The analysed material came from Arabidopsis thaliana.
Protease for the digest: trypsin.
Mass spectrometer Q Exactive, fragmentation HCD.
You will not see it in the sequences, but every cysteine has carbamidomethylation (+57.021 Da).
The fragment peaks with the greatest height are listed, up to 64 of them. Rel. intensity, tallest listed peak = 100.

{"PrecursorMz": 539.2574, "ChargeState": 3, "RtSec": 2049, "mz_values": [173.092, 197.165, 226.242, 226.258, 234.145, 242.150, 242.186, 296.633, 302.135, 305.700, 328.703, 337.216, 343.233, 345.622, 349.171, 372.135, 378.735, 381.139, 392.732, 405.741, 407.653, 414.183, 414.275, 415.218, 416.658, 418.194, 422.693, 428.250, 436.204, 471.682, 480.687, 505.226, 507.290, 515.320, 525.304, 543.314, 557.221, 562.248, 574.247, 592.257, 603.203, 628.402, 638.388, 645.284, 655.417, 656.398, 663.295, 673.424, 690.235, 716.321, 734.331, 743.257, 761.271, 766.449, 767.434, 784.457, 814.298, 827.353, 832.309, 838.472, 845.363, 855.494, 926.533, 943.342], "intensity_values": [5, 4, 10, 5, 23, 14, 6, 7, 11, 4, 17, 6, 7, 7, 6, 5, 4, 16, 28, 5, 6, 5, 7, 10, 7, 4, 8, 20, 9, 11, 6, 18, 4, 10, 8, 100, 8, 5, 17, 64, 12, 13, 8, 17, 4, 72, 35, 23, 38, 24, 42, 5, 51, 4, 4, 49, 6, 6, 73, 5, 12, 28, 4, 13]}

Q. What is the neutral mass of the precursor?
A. 1614.750 Da, calculated as (m/z − 1.00728) × 3.

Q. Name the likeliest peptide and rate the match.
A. KITAELQAASS[Phospho]SDSK (confidence 0.90); or KITAELQAASSS[Phospho]DSK (confidence 0.05)

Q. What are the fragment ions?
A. int(TA) (173.092) | y2+ (234.145) | int(LQ) (242.150) | b2+ (242.186) | y6-H3PO4++ (296.633) | int(TAE) (302.135) | b6++ (328.703) | b3+ (343.233) | y6++ (345.622) | y3+ (349.171) | y7-H2O++ (372.135) | y7++ (381.139) | b7++ (392.732) | y8-H2O++ (407.653) | b4+ (414.275) | int(ITAE) (415.218) | y8++ (416.658) | y4-H2O+ (418.194) | b8++ (428.250) | y4+ (436.204) | y9-H2O++ (471.682) | y9++ (480.687) | y5-H3PO4+ (505.226) | b10++ (507.290) | a5+ (515.320) | b5-H2O+ (525.304) | b5+ (543.314) | y6-H3PO4+ (592.257) | y5+ (603.203) | a6+ (628.402) | b6-H2O+ (638.388) | b6+ (656.398) | y7-H3PO4+ (663.295) | y6+ (690.235) | y8-H3PO4+ (734.331) | y7-H2O+ (743.257) | y7+ (761.271) | b7-H2O+ (766.449) | b7-NH3+ (767.434) | b7+ (784.457) | y8-H2O+ (814.298) | y8+ (832.309) | b8-NH3+ (838.472) | b8+ (855.494) | b9+ (926.533) | y9-NH3+ (943.342)

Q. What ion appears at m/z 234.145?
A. mz=234.145; ion=y2+; description=the last 2 residues (SK), charge 1+

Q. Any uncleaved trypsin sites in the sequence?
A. missed=1; after K1.